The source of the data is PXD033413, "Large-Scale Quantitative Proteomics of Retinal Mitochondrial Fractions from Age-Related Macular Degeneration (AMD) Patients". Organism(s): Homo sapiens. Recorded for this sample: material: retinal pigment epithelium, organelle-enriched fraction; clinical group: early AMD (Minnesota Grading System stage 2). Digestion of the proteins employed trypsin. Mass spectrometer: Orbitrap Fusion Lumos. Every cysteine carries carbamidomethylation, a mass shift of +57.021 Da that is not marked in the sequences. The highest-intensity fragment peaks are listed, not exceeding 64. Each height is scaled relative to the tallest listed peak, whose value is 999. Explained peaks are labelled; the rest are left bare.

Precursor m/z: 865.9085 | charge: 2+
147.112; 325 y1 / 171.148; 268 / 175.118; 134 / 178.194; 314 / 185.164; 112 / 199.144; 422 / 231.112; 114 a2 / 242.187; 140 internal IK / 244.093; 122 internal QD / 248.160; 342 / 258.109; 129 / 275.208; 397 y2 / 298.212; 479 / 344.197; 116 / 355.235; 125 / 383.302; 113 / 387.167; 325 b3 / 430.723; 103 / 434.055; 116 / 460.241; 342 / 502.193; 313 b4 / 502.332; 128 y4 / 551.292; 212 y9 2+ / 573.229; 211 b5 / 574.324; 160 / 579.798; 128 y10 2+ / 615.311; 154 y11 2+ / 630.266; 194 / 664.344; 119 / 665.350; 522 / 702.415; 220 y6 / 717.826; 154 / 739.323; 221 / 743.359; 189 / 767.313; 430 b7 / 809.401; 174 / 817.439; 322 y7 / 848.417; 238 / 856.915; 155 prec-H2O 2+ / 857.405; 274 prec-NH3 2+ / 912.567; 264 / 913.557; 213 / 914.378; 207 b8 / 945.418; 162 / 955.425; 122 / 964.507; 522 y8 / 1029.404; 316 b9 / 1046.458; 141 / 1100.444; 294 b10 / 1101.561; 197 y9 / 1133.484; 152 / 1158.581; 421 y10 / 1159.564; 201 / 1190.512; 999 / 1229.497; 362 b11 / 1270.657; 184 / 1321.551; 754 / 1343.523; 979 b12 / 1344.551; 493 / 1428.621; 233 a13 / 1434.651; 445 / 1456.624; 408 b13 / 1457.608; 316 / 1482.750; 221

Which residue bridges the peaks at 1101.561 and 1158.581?
The interval measures 57.020 and matches glycine (G), residue mass 57.021.

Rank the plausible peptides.
[Gln->pyro-Glu]-QFQDAGHFDAENIKK
Probability correct: 99%
Other possibilities: none

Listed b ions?
b3, b4, b5, b7, b8, b9, b10, b11, b12 and b13.